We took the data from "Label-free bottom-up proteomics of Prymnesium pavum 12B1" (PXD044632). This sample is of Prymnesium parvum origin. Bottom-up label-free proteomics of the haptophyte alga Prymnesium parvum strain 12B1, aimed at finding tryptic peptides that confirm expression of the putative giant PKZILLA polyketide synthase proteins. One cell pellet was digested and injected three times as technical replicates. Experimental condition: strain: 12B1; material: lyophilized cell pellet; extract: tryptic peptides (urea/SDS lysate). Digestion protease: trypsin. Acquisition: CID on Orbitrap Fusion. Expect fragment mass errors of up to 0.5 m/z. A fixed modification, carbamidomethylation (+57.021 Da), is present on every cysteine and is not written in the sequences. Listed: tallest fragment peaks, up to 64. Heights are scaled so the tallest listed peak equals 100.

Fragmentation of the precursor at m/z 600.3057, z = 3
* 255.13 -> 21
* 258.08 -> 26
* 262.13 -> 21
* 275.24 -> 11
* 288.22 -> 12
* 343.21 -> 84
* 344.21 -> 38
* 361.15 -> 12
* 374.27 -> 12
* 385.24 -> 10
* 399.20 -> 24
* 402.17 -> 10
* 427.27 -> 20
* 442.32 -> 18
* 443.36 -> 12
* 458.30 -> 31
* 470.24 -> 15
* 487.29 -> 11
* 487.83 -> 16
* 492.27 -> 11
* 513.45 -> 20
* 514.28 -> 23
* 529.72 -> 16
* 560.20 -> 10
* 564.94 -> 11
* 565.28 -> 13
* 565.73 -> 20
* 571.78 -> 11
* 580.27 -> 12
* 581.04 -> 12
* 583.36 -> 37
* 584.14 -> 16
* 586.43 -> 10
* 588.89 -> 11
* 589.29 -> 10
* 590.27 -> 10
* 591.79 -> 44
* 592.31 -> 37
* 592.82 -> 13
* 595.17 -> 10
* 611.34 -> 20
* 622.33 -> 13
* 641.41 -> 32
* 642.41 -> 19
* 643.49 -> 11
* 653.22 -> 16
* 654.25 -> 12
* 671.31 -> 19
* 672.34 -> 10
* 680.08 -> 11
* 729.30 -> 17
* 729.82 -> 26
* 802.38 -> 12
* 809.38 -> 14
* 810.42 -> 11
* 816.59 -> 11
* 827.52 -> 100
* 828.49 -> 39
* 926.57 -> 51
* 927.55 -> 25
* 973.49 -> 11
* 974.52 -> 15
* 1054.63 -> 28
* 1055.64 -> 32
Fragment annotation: y3 (343.21), y4 (442.32), y5 (513.45), y7 (641.41), y9 2+ (458.30), y12 2+ (565.28), b6 (671.31), b8-H2O (809.38), a4 (402.17), b6 13C (672.34)
Call: EGKDQIGVGNCGAAVPVK [0.90]
Modified residues: only the fixed ones | Theoretical neutral mass: 1797.9043 Da | Matched intensity: 19% | Cleavages seen: 6 of 17 | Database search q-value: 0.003 | Protein match: Uncharacterized protein (AB1Y20_016539, A0AB34ICS9) | Precursor neutral mass: 1797.895 Da